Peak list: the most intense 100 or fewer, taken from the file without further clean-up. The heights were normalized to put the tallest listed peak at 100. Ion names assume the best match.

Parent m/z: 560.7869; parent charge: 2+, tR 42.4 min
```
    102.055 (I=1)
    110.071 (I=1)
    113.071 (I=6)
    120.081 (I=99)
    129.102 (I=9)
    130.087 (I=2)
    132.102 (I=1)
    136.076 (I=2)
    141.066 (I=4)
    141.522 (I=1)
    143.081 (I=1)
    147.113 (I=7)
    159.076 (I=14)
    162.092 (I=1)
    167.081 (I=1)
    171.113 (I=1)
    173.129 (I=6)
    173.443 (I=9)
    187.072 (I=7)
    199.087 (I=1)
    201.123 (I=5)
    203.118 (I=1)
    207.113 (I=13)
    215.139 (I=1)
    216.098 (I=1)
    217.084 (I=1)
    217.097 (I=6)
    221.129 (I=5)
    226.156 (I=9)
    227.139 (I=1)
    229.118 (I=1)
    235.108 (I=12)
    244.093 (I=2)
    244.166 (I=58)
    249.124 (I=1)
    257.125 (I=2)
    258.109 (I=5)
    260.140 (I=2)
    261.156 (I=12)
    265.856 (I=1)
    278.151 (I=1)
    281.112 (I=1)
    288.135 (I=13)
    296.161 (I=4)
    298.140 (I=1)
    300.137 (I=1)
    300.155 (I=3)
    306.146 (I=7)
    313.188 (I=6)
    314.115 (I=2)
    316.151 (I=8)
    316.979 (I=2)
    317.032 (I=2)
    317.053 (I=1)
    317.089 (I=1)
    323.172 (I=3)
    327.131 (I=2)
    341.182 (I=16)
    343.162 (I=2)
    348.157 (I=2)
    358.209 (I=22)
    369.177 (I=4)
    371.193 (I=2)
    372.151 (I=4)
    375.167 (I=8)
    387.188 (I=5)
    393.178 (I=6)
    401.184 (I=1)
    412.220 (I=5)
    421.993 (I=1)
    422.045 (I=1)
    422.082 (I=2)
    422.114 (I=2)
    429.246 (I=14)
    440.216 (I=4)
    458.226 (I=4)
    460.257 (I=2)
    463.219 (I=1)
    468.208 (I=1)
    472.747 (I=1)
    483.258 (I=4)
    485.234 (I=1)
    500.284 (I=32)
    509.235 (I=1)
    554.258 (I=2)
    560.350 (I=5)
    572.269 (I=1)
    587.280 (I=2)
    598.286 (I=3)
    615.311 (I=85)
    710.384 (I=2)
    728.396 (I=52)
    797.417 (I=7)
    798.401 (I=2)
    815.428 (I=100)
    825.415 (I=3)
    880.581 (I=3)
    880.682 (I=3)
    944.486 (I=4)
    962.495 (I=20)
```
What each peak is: 147.113 is y1, 244.166 is y2, 358.209 is y3, 429.246 is y4, 500.284 is y5, 615.311 is y6, 728.396 is y7, 815.428 is y8, 962.495 is y9, 159.076 is b2, 306.146 is b3, 393.178 is b4, 129.102 is y1-18, 130.087 is y1-17, 226.156 is y2-18, 227.139 is y2-17, 341.182 is y3-17, 412.220 is y4-17, 483.258 is y5-17, 598.286 is y6-17, 710.384 is y7-18, 797.417 is y8-18, 798.401 is y8-17, 944.486 is y9-18, 472.747 is y9-18^2+, 141.066 is b2-18, 288.135 is b3-18, 375.167 is b4-18, 278.151 is a3, 143.081 is internal-AA, 173.129 is internal-SL-28, 187.072 is internal-DA, 201.123 is internal-SL, 207.113 is internal-FS-28, 217.097 is internal-FS-18, 221.129 is internal-TF-28, 229.118 is internal-LD, 235.108 is internal-FS, 249.124 is internal-TF, 257.125 is internal-AAN, 258.109 is internal-DAA, 298.140 is internal-SLD-18, 300.155 is internal-LDA, 316.151 is internal-SLD, 371.193 is internal-LDAA, 372.151 is internal-DAAN, 387.188 is internal-SLDA, 463.219 is internal-FSLD, 120.081 is Imm-F
Best match: GTFSLDAANPK - near certain, 99%
Elemental formula: C49H77N13O17; Theoretical neutral mass: 1119.5560 Da; Bonds covered: 9 of 10; Organism: Homo sapiens; Stretches of unproven order: G1-T2

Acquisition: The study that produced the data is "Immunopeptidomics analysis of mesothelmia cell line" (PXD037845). The sample derives from Homo sapiens. Undigested sample; no protease applied. Instrument for these spectra: Orbitrap Fusion.